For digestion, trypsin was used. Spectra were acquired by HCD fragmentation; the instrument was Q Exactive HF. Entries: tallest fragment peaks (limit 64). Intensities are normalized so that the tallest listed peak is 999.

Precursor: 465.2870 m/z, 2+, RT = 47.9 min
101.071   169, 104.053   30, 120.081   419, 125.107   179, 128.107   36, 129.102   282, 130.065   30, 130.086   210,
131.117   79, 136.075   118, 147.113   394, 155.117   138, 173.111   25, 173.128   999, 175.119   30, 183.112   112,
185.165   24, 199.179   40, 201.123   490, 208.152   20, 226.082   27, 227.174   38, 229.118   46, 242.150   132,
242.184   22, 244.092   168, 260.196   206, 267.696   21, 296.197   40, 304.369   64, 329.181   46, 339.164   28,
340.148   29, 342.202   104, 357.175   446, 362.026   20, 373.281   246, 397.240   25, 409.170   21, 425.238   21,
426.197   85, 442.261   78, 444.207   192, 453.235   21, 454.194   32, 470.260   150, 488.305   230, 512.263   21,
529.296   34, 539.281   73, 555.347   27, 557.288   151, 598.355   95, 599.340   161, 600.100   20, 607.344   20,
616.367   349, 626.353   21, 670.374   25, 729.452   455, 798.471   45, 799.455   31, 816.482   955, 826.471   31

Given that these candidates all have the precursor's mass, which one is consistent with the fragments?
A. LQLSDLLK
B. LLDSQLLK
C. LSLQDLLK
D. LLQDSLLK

C, namely LSLQDLLK. Matched b and y fragment ions: 9 for A, 8 for B, 11 for C and 8 for D.

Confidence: 99%
What each peak is: 147.113 [y1], 260.196 [y2], 373.281 [y3], 488.305 [y4], 616.367 [y5], 729.452 [y6], 816.482 [y7], 201.123 [b2], 442.261 [b4], 557.288 [b5], 670.374 [b6], 129.102 [y1-H2O], 130.086 [y1-NH3], 242.184 [y2-H2O], 598.355 [y5-H2O], 599.340 [y5-NH3], 798.471 [y7-H2O], 799.455 [y7-NH3], 183.112 [b2-H2O], 296.197 [b3-H2O], 425.238 [b4-NH3], 539.281 [b5-H2O], 173.128 [a2], 529.296 [a5], 199.179 [int. LL-CO], 227.174 [int. LL], 229.118 [int. DL], 242.150 [int. LQ], 244.092 [int. QD], 329.181 [int. SLQ], 342.202 [int. DLL], 357.175 [int. LQD], 444.207 [int. SLQD], 470.260 [int. LQDL], 101.071 [immonium Q]